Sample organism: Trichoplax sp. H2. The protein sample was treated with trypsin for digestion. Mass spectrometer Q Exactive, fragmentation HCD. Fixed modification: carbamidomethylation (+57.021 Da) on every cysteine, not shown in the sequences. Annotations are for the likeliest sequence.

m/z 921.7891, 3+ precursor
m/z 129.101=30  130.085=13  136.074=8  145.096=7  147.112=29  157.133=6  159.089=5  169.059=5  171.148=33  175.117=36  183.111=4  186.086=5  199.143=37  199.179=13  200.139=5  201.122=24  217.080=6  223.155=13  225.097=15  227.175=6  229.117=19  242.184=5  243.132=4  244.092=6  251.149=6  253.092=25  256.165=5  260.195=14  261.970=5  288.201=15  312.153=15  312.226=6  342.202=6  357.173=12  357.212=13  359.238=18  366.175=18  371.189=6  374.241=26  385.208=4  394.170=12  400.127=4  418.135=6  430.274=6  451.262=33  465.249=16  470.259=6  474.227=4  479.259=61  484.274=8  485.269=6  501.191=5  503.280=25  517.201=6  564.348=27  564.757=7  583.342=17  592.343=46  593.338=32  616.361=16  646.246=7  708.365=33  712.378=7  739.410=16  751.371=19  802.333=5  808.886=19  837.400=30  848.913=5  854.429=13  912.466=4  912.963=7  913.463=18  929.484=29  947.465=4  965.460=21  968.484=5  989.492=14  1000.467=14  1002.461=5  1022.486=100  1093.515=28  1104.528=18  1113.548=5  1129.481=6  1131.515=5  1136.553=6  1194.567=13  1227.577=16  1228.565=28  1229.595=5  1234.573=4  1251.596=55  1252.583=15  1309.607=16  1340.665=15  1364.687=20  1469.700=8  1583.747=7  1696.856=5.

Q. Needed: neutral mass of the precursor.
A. A neutral mass of 2762.345 Da follows from (m/z − 1.00728) × 3.

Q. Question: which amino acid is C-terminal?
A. R (arginine).

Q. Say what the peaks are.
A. {"175.12": "y_1", "288.20": "y_2", "359.24": "y_3", "430.27": "y_4", "593.34": "y_5", "708.37": "y_6", "837.40": "y_7", "965.46": "y_8", "1022.49": "y_9", "1093.52": "y_10", "1194.57": "y_11", "1309.61": "y_12", "199.14": "b_2", "312.23": "b_3", "484.27": "b_5", "583.34": "b_6", "712.38": "b_7", "1000.47": "b_9", "1113.55": "b_10", "1228.57": "b_11", "947.47": "y_8-H2O", "474.23": "y_8-H2O++", "1131.52": "y_20-H2O++", "171.15": "a_2", "256.17": "internal AAI", "357.17": "internal QID", "385.21": "internal VLDG", "400.13": "internal ECQ-H2O", "418.14": "internal ECQ", "470.26": "internal QIDI", "517.20": "internal VECQ", "136.07": "immonium Y"}

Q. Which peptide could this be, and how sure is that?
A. VVLDGVECQIDILDTAGQEDYAAIR, probability 99%
Apparently also in the isolation window: LIDHIFDNCVIENIK, charge 2, m/z 921.97; its peaks: y_1 147.11, b_2 227.18, y_2 260.20, b_3 342.20, b_4 479.26, y_4 503.28, b_5 592.34, y_5 616.36, b_6 739.41, b_7 854.43, y_9 1104.53, b_10 1227.58, y_10 1251.60, b_12 1469.70, b_13 1583.75